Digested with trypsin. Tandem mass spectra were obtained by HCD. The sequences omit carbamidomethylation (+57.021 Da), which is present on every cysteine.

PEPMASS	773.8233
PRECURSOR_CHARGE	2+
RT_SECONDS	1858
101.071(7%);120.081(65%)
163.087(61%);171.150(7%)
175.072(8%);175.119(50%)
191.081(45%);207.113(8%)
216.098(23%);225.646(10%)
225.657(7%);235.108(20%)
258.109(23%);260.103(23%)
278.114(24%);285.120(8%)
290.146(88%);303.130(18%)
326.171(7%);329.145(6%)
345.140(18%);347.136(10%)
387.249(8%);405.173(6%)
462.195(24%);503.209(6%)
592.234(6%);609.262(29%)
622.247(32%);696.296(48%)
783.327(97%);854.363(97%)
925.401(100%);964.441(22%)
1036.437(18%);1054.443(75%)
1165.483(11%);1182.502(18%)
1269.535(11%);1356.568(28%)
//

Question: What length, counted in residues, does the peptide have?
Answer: 14 residues long.

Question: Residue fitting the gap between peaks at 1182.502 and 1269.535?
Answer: Delta = 87.033; match: serine (S) (residue mass 87.032).

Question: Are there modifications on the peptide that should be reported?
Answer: Yes (carbamylation on the N-terminus).

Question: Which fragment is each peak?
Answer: 175.119: y1 +R, 290.146: y2 +D, 405.173: y3 +D, 462.195: y4 +G, 609.262: y5 +F, 696.296: y6 +S, 783.327: y7 +S, 854.363: y8 +A, 925.401: y9 +A, 1054.443: y10 +E, 1182.502: y11 +Q, 1269.535: y12 +S, 1356.568: y13 +S, 191.081: b1 +(+43.01)-F, 278.114: b2 +S, 622.247: b5 +SQE, 592.234: y5-NH3, 1036.437: y10-H2O, 1165.483: y11-NH3, 260.103: b2-H2O, 347.136: b3-H2O, 163.087: a1, 175.072: internal SS, 207.113: internal SF-CO, 216.098: internal SQ, 235.108: internal SF, 258.109: internal QE, 285.120: internal SSQ-H2O, 303.130: internal SSQ, 329.145: internal QEA, 345.140: internal SQE, 101.071: Imm-Q, 120.081: Imm-F

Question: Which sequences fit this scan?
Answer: (+43.01)-FSSQEAASSFGDDR (highly likely, 90%)

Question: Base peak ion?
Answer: m/z 925.401 is y9: the last 9 residues (AASSFGDDR), charge 1+.

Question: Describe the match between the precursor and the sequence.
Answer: The calculated m/z is 773.8239, so the error is -0.7 ppm.

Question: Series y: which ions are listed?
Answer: y1, y2, y3, y4, y5, y6, y7, y8, y9, y10, y11, y12 and y13.